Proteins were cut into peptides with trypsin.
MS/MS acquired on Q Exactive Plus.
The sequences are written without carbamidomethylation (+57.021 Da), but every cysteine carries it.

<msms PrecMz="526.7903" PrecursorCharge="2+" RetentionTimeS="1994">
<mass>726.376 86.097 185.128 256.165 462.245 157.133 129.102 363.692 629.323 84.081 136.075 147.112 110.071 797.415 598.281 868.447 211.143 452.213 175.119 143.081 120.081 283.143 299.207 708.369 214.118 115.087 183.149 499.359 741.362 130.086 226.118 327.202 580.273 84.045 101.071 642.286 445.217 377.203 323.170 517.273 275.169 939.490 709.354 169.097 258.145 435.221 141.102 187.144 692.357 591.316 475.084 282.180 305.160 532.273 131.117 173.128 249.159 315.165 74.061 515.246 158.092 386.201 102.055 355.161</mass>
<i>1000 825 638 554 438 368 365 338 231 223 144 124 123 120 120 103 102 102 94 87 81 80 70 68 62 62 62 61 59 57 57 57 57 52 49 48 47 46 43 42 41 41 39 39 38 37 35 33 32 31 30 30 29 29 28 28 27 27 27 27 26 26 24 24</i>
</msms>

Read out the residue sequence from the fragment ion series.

For precursor m/z 526.7903 and charge 2+: neutral mass 1051.566 Da.

y ions in order from the C-terminus, measured from water plus a proton (19.018):
y1 147.112: +128.094 = K
y2 275.169: +128.057 = Q
y4 532.273: +257.104 = a gap that fits A + W, or E + Q (order open)
y5 629.323: +97.050 = P
y6 726.376: +97.053 = P
y7 797.415: +71.039 = A
y8 868.447: +71.032 = A
y9 939.490: +71.043 = A
Whole peptide (MH+) minus the last y ion: 113.08 = L/I

b series, reading in from the N-terminus, initial value a proton (1.007):
b2 185.128: +184.121 = a gap that fits A + L/I (order open)
b3 256.165: +71.037 = A
b4 327.202: +71.037 = A

These steps get as far as LAAAPP{257.104}QK, leaving the gaps open. Any L could be I.

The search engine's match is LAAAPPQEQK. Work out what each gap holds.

QE weighs 257.101, for the gap of 257.104.
The whole peptide comes to 1051.566 Da, against 1051.566 measured.

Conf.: 99%
Identified fragments: 147.112 (y1 +K); 275.169 (y2 +Q); 532.273 (y4 +QE); 629.323 (y5 +P); 315.165 (y5++); 726.376 (y6 +P); 363.692 (y6++); 797.415 (y7 +A); 868.447 (y8 +A); 939.490 (y9 +A); 185.128 (b2 +LA); 256.165 (b3 +A); 327.202 (b4 +A); 129.102 (y1-H2O); 130.086 (y1-NH3); 258.145 (y2-NH3); 386.201 (y3-H2O); 515.246 (y4-NH3); 708.369 (y6-H2O); 709.354 (y6-NH3); 157.133 (a2); 299.207 (a4); 115.087 (int AA-CO); 141.102 (int AP-CO); 143.081 (int AA); 169.097 (int AP); 214.118 (int AAA); 226.118 (int PQ); 323.170 (int PPQ); 355.161 (int PQE); 452.213 (int PPQE); 580.273 (int PPQEQ); 84.045 (imm. E-H2O); 84.081 (imm. K-NH3); 86.097 (imm. L/I); 101.071 (imm. Q); 102.055 (imm. E)